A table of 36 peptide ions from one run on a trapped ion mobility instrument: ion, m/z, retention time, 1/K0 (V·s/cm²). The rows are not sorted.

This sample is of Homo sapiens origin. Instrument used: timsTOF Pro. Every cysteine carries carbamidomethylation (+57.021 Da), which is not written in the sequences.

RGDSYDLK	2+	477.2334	12.2	0.819
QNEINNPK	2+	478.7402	8.0	0.821
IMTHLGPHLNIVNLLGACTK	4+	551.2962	72.6	0.863
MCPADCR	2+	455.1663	13.6	0.785
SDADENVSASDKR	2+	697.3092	11.8	0.971
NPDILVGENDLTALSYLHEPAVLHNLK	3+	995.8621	87.6	1.148
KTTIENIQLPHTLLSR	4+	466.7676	58.5	0.822
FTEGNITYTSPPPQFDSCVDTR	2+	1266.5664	63.3	1.300
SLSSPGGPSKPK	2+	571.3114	16.3	0.901
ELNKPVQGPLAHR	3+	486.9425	24.5	0.837
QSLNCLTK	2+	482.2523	25.4	0.832
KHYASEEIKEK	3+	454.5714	0.3	0.780
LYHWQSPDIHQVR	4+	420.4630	42.6	0.768
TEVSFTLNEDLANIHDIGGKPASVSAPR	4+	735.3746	69.6	0.997
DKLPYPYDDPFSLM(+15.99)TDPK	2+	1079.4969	71.5	1.288
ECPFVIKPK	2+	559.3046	34.9	0.900
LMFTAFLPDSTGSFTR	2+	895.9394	92.3	1.092
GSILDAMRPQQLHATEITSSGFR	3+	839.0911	68.4	1.002
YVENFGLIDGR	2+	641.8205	58.9	0.944
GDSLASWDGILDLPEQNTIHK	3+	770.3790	83.7	0.975
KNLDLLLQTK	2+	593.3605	44.7	0.943
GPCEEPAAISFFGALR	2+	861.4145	84.8	1.079
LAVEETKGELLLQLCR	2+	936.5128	66.0	1.187
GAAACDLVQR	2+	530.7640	28.4	0.859
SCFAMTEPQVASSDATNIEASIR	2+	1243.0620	70.8	1.312
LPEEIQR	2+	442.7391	28.5	0.805
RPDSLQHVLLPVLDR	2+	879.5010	63.7	1.137
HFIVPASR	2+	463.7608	27.1	0.835
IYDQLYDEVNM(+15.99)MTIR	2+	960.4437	78.0	1.147
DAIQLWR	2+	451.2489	68.9	0.792
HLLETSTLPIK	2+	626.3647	48.3	0.967
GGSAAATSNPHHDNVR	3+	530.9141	1.0	0.825
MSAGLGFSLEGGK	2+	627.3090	58.5	0.939
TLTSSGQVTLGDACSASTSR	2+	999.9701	43.0	1.137
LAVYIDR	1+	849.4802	40.4	1.182
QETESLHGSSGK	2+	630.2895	0.2	0.928